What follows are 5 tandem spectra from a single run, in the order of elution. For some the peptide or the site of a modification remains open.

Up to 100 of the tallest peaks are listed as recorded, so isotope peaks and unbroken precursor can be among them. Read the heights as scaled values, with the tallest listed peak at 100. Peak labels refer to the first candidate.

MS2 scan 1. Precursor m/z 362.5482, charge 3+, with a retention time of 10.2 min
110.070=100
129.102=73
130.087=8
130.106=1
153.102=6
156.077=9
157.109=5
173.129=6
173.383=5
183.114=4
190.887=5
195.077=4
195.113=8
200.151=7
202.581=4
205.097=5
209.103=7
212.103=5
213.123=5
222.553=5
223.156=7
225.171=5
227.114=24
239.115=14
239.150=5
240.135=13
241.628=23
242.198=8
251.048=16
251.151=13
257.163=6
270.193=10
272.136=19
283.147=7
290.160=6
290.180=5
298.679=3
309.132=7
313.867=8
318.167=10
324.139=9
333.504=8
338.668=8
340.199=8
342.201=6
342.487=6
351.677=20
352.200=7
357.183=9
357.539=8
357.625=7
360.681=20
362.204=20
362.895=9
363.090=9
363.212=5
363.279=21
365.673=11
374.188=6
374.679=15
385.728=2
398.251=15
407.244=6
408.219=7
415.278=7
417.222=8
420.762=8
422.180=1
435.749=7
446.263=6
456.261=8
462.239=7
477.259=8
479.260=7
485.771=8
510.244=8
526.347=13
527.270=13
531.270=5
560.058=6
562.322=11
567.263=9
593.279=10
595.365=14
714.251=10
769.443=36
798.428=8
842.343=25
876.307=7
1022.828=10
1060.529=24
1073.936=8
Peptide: not identified

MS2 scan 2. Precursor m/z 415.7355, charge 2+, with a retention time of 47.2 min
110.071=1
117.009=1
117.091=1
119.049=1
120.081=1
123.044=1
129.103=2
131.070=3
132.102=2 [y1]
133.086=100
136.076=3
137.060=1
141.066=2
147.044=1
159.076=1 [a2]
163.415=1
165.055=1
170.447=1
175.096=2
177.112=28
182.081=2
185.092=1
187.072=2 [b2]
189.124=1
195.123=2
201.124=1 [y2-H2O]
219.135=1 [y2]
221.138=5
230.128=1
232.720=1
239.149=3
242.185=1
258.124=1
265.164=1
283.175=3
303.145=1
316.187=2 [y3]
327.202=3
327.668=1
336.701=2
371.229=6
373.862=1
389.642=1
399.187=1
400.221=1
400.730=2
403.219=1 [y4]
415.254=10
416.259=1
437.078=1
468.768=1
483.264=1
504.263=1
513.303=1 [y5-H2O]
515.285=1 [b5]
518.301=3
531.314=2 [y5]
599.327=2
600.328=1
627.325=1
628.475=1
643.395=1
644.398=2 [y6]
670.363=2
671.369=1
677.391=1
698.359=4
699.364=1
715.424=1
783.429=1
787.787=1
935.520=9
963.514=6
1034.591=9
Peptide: ADIKSPSL (90%)
Chemical formula: C36H63N9O13
Precursor mass error: +2.3 ppm
Protein's organism: Homo sapiens

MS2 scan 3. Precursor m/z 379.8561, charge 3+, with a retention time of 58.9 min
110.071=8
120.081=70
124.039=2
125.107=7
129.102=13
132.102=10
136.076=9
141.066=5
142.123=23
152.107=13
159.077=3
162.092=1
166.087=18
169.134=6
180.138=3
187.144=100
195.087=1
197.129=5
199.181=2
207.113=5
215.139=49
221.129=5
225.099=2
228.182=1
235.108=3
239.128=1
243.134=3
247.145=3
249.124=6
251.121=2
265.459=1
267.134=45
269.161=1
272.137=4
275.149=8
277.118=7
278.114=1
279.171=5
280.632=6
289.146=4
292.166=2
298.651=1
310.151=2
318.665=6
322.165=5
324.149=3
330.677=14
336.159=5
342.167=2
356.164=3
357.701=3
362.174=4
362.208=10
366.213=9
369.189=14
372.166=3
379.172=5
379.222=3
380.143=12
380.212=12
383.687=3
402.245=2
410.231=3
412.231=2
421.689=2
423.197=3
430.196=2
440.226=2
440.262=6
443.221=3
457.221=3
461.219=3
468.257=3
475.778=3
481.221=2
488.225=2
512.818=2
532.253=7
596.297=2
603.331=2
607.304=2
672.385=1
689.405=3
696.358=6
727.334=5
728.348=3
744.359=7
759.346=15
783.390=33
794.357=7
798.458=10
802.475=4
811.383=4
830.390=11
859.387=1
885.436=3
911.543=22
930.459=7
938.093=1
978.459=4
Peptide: unknown

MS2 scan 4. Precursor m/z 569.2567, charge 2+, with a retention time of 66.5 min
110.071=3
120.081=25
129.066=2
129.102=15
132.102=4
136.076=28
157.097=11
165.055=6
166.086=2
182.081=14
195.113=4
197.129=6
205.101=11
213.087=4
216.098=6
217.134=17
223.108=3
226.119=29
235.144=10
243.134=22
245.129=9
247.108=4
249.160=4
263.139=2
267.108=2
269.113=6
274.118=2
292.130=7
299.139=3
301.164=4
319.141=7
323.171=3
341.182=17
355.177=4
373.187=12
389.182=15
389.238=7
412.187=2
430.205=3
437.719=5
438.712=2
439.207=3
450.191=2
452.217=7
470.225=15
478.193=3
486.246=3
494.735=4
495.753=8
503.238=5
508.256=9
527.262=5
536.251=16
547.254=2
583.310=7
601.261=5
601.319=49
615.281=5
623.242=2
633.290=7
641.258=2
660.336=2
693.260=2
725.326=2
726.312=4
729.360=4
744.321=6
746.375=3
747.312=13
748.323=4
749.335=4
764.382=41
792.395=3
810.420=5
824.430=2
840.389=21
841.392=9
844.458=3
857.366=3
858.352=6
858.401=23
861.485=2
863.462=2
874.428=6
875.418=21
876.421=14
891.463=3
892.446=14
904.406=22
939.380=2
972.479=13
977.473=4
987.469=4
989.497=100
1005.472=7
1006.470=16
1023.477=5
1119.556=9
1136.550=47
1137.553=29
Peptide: not identified
A peptide near this m/z would explain some peaks: FPQYPDKEL (2+, m/z 568.79): 132.102 is y1, 245.129 is b2, 373.187 is b3, 389.238 is y3, 536.251 is b4, 601.319 is y5, 764.382 is y6, 876.421 is b7, 892.446 is y7, 989.497 is y8, 1005.472 is b8

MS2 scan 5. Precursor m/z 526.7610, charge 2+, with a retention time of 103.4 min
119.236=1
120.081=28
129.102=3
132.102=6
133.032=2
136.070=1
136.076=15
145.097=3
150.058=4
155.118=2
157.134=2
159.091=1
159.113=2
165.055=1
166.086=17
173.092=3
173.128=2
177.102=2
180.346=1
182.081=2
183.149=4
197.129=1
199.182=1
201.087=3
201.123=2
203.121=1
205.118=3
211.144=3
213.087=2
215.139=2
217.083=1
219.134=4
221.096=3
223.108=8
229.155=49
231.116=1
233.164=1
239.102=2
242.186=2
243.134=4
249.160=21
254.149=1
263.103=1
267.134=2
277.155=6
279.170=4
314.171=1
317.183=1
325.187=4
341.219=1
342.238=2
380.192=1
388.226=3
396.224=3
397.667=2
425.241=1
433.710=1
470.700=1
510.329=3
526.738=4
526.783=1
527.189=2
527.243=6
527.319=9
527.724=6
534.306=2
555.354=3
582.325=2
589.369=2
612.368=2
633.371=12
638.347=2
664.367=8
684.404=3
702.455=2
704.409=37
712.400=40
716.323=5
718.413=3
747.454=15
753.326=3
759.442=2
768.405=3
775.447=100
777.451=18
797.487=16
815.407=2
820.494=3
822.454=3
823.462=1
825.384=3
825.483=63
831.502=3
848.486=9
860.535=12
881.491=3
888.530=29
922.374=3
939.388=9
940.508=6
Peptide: unknown
A peptide near this m/z would explain some peaks: LYLKALEGF (2+, m/z 527.30): 166.086 is y1, 223.108 is y2, 277.155 is b2, 589.369 is b5, 664.367 is y6, 702.455 is b6, 777.451 is y7, 831.502 is b7, 940.508 is y8

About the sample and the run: Source species: Homo sapiens. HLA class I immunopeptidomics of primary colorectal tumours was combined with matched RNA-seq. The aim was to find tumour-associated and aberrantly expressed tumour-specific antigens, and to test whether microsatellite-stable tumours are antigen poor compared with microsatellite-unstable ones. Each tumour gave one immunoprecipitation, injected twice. Experimental condition: material: primary tumor tissue (large intestine); clinical group: colorectal adenocarcinoma; extract: HLA class I peptides (W6/32 immunoprecipitation). The peptides were not produced by a protease digestion step. Instrument = Orbitrap Ascend.